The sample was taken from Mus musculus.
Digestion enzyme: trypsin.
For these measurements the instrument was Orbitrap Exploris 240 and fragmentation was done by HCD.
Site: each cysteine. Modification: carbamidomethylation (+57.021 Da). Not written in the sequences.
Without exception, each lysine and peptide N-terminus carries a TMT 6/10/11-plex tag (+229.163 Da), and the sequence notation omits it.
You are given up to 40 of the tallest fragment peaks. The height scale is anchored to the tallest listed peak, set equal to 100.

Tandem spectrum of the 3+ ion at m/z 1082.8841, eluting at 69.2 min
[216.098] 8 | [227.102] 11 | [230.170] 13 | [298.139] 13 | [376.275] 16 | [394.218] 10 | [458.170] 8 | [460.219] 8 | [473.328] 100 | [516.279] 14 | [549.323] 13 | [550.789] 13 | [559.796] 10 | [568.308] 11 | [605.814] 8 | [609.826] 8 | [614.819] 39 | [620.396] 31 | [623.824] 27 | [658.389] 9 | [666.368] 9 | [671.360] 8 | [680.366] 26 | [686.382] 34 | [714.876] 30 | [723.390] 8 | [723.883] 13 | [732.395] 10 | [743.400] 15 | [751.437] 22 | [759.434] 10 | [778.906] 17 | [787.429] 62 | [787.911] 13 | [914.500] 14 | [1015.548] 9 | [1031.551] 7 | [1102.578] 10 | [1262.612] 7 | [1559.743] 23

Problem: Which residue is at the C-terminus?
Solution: K, that is, lysine.

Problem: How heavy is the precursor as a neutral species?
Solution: 3245.630 Da, i.e. (m/z − 1.00728) × 3.

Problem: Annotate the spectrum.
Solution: y2+ = 473.33, b5+ = 787.43, b9-H2O++ = 614.82, b4+ = 686.38, y3+ = 620.40, b11-H2O++ = 714.88, b9++ = 623.82, b10++ = 680.37, y11+ = 1559.74, y4+ = 751.44, b12-H2O++ = 778.91, y1+ = 376.28, y5+ = 914.50, b7++ = 516.28, int PEA = 298.14, b8-H2O++ = 550.79, whole tag = 230.17, b11++ = 723.88, b3+ = 549.32, b12++ = 787.91, int PE = 227.10, b5++ = 394.22, y7+ = 1102.58, b8++ = 559.80, a5+ = 759.43, y6+ = 1015.55, a4+ = 658.39, int PEAC = 458.17, b10-H2O++ = 671.36, int SQ = 216.10, int PFSQ = 460.22, b7+ = 1031.55, y8+ = 1262.61

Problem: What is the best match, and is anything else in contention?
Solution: {"ATFHTPFSQLSQIPEACSTYMFPK": "secure, 99%"}